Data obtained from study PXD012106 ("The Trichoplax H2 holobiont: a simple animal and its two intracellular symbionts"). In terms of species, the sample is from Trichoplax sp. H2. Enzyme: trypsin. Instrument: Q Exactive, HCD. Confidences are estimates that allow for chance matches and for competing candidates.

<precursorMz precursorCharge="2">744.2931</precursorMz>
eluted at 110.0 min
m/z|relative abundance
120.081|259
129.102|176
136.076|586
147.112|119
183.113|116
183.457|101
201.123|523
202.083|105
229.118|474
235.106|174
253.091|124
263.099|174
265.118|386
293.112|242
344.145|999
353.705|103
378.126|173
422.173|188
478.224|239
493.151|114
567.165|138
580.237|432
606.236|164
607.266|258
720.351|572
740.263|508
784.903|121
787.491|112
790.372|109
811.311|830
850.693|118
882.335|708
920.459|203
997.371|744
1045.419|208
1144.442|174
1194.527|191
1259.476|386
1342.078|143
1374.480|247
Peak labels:
- y1 +K, 147.112
- y3 +C[Carbamidomethyl]D, 422.173
- y5 +SA, 580.237
- y6 +C[Carbamidomethyl], 740.263
- y7 +A, 811.311
- y8 +A, 882.335
- y9 +D, 997.371
- y10 +F, 1144.442
- y11 +D, 1259.476
- y12 +D, 1374.480
- b2 +ID, 229.118
- b3 +D, 344.145
- b5 +FD, 606.236
- y1-H2O, 129.102
- a2, 201.123
- internal DDF, 378.126
- immonium F, 120.081
Ranked matches:
* IDDFDAAC[Carbamidomethyl]SAC[Carbamidomethyl]DK [99%]
Modifications: carbamidomethylation on C8 and carbamidomethylation on C11 | Molecular formula: C59H90N16O25S2 | Error: +0.8 ppm | Protein match: peptidylprolyl isomerase (TRIADDRAFT_51478, B3RJB5) | Precursor neutral mass: 1486.572 Da | Order not fixed by the main ion series: S9-A10, C11-D12